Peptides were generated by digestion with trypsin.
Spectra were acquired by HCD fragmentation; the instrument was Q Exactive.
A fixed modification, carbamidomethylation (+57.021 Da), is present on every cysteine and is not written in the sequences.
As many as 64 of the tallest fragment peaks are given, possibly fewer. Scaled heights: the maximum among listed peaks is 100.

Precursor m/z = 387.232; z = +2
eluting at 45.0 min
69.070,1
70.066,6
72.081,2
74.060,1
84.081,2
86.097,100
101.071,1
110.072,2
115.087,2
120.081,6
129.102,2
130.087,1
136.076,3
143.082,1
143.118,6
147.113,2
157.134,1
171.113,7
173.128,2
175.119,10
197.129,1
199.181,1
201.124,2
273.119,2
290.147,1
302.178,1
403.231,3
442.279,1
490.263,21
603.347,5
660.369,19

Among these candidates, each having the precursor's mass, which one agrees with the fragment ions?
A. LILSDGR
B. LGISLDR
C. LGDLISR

LGISLDR, labeled B.

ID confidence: confident
Interpreted peaks: y1 at 175.119 | y2 at 290.147 | y3 at 403.231 | y4 at 490.263 | y5 at 603.347 | y5²⁺ at 302.178 | y6 at 660.369 | b2 at 171.113 | y2-NH3 at 273.119 | a2 at 143.118 | int. IS-CO at 173.128 | int. IS at 201.124 | immonium L/I at 86.097